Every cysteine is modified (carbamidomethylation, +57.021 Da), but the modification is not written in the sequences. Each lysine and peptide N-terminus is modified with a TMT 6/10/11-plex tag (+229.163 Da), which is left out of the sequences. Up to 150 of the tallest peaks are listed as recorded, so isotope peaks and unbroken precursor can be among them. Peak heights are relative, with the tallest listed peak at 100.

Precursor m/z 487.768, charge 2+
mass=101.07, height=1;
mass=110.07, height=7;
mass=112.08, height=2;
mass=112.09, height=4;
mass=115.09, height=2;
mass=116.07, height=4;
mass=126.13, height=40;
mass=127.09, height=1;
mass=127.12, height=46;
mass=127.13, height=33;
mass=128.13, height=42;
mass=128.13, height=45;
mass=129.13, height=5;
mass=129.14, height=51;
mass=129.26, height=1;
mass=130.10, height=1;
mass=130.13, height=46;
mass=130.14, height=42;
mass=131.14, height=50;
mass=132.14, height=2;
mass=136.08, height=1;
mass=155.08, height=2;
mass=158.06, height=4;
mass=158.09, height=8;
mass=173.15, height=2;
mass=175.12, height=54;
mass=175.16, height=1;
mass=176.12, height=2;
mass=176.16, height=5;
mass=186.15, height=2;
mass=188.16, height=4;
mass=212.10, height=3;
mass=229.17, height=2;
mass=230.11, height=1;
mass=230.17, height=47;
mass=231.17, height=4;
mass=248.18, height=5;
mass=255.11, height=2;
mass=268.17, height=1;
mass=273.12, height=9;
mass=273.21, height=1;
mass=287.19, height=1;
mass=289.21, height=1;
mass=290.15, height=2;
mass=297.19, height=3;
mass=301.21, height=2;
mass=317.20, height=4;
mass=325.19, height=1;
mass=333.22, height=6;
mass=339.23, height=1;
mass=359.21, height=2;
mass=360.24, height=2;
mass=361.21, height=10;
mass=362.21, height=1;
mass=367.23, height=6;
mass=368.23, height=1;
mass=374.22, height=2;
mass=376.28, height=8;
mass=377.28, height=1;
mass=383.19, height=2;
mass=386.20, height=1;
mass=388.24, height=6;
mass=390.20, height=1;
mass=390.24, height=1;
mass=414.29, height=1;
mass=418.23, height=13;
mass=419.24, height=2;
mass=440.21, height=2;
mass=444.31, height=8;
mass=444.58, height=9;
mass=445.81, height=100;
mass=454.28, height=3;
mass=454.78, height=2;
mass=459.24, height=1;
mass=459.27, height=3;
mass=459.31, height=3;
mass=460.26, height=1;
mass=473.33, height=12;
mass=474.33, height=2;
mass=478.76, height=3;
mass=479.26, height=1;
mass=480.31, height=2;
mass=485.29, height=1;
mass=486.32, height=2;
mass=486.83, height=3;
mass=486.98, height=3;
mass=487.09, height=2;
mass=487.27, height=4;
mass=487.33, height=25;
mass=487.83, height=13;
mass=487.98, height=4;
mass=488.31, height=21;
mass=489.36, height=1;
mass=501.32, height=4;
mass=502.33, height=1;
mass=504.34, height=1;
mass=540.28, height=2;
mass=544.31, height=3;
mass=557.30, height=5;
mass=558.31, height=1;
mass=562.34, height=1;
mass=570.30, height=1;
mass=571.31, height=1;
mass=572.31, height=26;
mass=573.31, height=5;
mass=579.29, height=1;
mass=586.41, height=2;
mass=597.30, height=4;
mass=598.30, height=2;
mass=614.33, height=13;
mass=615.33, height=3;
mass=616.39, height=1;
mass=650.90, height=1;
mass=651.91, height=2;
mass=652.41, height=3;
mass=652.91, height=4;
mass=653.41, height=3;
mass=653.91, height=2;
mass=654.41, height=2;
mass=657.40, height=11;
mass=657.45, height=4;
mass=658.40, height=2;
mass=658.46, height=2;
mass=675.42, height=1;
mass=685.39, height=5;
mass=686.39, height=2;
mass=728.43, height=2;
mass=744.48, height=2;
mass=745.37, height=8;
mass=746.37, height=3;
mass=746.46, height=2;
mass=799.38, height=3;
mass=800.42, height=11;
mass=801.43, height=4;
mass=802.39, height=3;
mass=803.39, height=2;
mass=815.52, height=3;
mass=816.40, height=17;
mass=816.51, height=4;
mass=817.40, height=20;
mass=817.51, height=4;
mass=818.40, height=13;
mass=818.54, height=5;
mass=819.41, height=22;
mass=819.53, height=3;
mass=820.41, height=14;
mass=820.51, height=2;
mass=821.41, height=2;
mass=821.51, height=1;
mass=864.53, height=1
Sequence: MGPGIDR (confidence 99%)
Elemental formula: C38[13C]4H72N11[15N]O12S; Calculated mass: 973.5218 Da; Intensity explained: 58%; Cleavages seen: 6 of 6
Assigned peaks: {"175.12": "y1+", "129.14": "reporter ion", "131.14": "reporter ion", "230.17": "whole tag", "130.13": "reporter ion", "127.12": "reporter ion", "128.13": "reporter ion", "130.14": "reporter ion", "128.13": "reporter ion", "126.13": "reporter ion", "127.13": "reporter ion", "572.31": "b4+", "614.33": "y6+", "418.23": "b2+", "800.42": "b6+", "657.40": "a5+", "361.21": "b1+", "273.12": "y2-NH3+", "158.09": "y1-NH3+", "333.22": "a1+", "685.39": "b5+", "557.30": "y5+", "129.13": "reporter ion", "573.31": "b4+ 13C", "231.17": "whole tag 13C", "112.09": "imm. R-NH3", "801.43": "b6+ 13C", "597.30": "y6-NH3+", "212.10": "internal GPG", "615.33": "y6+ 13C", "478.76": "precursor-H2O++", "544.31": "a4+", "540.28": "y5-NH3+", "383.19": "internal PGID", "686.39": "b5+ 13C", "658.40": "a5+ 13C", "176.12": "y1+ 13C", "598.30": "y6-NH3+ 13C", "290.15": "y2+", "132.14": "reporter ion 13C", "419.24": "b2+ 13C", "325.19": "internal GPGI", "479.26": "precursor-H2O++ 13C", "362.21": "b1+ 13C", "558.31": "y5+ 13C", "390.24": "a2+", "268.17": "internal PGI", "460.26": "y4+", "386.20": "y3-NH3+"}

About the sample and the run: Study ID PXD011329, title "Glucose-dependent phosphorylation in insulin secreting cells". The sample was prepared from Rattus norvegicus. Experimental condition: strain: INS-1E; material: cell lysate; medium: Krebs-Ringer bicarbonate HEPES buffer; multiplexed conditions: high glucose 16.7 mM and low glucose 2.5 mM at 5, 30 and 60 min. Proteins were cut into peptides with trypsin. Acquired on LTQ Orbitrap Elite.